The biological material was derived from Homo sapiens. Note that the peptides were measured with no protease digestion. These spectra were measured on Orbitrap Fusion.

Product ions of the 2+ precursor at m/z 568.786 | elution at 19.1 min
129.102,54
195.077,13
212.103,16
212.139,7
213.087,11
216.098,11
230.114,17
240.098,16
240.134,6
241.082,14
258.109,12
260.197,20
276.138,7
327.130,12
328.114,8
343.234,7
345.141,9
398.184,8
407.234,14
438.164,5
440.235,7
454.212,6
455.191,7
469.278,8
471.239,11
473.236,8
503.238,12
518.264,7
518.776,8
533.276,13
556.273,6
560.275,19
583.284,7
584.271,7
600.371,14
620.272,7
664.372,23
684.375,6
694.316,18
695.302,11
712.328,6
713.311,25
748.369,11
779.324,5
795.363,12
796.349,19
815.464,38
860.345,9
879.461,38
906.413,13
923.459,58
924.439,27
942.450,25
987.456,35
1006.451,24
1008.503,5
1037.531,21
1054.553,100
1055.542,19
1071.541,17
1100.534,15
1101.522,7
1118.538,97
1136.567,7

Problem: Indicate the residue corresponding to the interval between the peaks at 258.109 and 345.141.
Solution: A difference of 87.032 is observed; it matches serine (S), residue mass 87.032.

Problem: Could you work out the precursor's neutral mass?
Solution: Taking the proton mass 1.00728 off the m/z and then multiplying by 2 gives 1135.557 Da.

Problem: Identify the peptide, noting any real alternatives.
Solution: QESQKEM[Oxidation]KL
Conf.: high, 99%

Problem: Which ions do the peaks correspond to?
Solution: 230.114 [a2] | 240.098 [b2-18] | 241.082 [b2-17] | 258.109 [b2] | 260.197 [y2] | 327.130 [b3-18] | 328.114 [b3-17] | 343.234 [y3-64] | 345.141 [b3] | 407.234 [y3] | 440.235 [y7^2+] | 455.191 [b4-18] | 473.236 [internal ESQK] | 503.238 [b8^2+] | 518.264 [y4-18] | 533.276 [internal KEM[Oxidation]K] | 560.275 [precursor-17^2+] | 583.284 [b5-18] | 584.271 [b5-17] | 600.371 [y5-64] | 664.372 [y5] | 712.328 [b6-18] | 713.311 [b6-17] | 815.464 [y7-64] | 860.345 [b7-17] | 879.461 [y7] | 987.456 [b8-18] | 1008.503 [y8] | 1136.567 [precursor]

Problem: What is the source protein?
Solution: E3 ubiquitin-protein ligase BRE1A (RNF20, Q5VTR2), residues 637 to 645; number of other genes with the same peptide: 1.

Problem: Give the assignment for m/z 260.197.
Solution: The signal at m/z 260.197 is annotated y2: the last 2 residues (KL), charge 1+.

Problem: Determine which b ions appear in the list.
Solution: b2, b3 and b8.

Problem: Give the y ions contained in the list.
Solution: y2, y3, y5, y7 and y8.